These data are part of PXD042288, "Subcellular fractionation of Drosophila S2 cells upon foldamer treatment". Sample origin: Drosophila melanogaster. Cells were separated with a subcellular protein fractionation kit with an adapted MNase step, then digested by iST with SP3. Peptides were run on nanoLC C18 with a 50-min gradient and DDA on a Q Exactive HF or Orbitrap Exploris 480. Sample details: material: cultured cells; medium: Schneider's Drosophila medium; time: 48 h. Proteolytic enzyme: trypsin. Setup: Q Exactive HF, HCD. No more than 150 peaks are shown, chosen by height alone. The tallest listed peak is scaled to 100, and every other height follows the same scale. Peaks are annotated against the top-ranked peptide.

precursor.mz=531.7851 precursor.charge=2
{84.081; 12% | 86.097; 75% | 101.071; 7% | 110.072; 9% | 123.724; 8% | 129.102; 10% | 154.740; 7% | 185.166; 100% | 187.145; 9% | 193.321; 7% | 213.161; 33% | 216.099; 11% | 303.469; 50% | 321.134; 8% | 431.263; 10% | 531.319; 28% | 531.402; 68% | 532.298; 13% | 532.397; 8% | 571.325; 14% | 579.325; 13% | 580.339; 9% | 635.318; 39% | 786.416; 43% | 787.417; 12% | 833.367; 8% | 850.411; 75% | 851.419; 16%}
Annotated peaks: 431.263 y4 | 635.318 y6 | 850.411 y8 | 213.161 b2 | 129.102 y1-H2O | 786.416 y8-CH4SO | 833.367 y8-NH3 | 185.166 a2 | 216.099 internal-SQ | 84.081 Imm-K-NH3 | 86.097 Imm-L/I | 101.071 Imm-Q | 787.417 y8-CH4SO isotope | 851.419 y8 isotope
Suggested sequence: LVSQGM(ox)VGQK, 90%
Chemical formula: C44H79N13O15S; Monoisotopic mass: 1061.5539 Da; Error: +1.6 ppm; Cleavages seen: 3 of 9; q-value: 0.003; Source protein: RuvB-like helicase 2 (rept, Q9V3K3); Residues: 37-46; Protein's organism: Drosophila melanogaster; Neutral mass: 1061.556 Da